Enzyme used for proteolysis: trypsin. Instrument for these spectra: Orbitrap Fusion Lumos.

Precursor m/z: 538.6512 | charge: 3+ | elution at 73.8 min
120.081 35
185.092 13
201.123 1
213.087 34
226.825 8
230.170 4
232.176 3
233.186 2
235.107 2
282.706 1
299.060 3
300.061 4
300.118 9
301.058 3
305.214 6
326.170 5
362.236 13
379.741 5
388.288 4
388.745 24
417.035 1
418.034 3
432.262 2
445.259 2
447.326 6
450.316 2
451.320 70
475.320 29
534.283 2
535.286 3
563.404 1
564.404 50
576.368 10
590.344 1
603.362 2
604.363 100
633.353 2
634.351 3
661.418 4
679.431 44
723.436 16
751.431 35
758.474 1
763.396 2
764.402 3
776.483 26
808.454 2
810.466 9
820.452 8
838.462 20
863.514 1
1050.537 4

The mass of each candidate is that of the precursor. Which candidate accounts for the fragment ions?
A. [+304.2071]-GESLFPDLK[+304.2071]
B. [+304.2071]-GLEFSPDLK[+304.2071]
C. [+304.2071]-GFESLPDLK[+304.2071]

Choice B ([+304.2071]-GLEFSPDLK[+304.2071]).

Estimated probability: 0.99
Matched peaks: 604.363 = b3, 451.320 = y1, 564.404 = y2, 679.431 = y3, 120.081 = immonium F, 751.431 = b4, 213.087 = PD internal, 475.320 = b2, 776.483 = y4, 388.745 = y4²⁺, 838.462 = b5, 723.436 = a4, 362.236 = b1, 185.092 = SP internal, 576.368 = a3, 300.118 = SPD internal, 810.466 = a5, 820.452 = b5-H2O, 447.326 = a2, 305.214 = intact tag, 326.170 = PDL internal, 379.741 = y4-H2O²⁺, 1050.537 = b7, 661.418 = y3-H2O, 235.107 = FS internal, 432.262 = y5²⁺, 863.514 = y5, 758.474 = y4-H2O, 282.706 = y2²⁺